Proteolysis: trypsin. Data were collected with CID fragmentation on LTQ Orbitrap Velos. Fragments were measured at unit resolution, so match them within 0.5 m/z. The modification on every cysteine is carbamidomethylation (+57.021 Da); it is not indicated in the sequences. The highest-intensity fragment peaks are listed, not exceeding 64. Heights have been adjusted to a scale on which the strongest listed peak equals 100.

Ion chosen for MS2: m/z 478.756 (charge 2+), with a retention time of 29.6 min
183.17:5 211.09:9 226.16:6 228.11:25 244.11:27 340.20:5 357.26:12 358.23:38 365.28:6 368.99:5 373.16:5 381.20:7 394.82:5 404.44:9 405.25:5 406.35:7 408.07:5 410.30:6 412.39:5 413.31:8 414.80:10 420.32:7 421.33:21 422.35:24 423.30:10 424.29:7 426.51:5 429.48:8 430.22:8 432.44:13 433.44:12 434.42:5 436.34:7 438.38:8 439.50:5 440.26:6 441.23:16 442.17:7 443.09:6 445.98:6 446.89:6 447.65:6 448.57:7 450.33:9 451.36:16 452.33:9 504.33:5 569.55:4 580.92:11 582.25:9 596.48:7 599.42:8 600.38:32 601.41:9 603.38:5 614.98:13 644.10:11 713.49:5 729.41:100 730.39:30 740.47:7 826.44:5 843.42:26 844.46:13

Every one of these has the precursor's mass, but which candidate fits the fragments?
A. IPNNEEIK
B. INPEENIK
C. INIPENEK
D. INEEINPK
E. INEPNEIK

Option D. Matching b and y ions: 4 for A, 5 for B, 6 for C, 11 for D and 7 for E.

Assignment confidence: confident
Identified fragments: y2 244.11; y3 358.23; y5 600.38; y6 729.41; y7 843.42; y7++ 422.35; b2 228.11; b3 357.26; b5 599.42; b6 713.49; y2-H2O 226.16; y7-NH3 826.44; b2-NH3 211.09; b5-NH3 582.25; y5 iso1 601.41; y6 iso1 730.39; y7 iso1 844.46